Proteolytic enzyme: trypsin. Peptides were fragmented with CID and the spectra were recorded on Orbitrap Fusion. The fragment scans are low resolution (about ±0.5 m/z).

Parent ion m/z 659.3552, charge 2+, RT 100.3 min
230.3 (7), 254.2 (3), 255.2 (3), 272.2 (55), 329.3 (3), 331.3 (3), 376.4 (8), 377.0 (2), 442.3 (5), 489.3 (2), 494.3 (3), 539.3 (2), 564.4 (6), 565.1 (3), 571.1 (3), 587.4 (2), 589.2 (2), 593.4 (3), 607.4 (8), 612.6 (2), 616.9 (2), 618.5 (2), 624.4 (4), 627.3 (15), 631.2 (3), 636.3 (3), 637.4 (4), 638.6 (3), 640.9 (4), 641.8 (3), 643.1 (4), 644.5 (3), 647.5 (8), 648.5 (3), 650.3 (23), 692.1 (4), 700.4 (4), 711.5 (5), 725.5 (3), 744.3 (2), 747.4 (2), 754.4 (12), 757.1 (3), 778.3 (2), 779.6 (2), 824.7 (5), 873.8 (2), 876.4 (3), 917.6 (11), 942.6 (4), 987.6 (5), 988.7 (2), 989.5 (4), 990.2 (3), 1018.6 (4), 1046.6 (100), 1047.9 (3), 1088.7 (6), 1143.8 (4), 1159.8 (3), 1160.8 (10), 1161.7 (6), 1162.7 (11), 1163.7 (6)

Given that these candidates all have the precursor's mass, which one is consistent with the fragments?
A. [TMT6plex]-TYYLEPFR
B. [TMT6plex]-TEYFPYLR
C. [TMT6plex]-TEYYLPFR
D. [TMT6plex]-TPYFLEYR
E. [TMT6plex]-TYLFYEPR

E

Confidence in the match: firm, 99%
Assigned peaks: {"254.2": "y2-H2O", "255.2": "y2-NH3", "272.2": "y2", "331.3": "b1", "564.4": "y4", "607.4": "b3", "650.3": "prec-H2O^2+", "711.5": "y5", "754.4": "b4", "917.6": "b5", "987.6": "y7", "988.7": "y7 M+1", "1018.6": "a6", "1046.6": "b6", "1143.8": "b7"}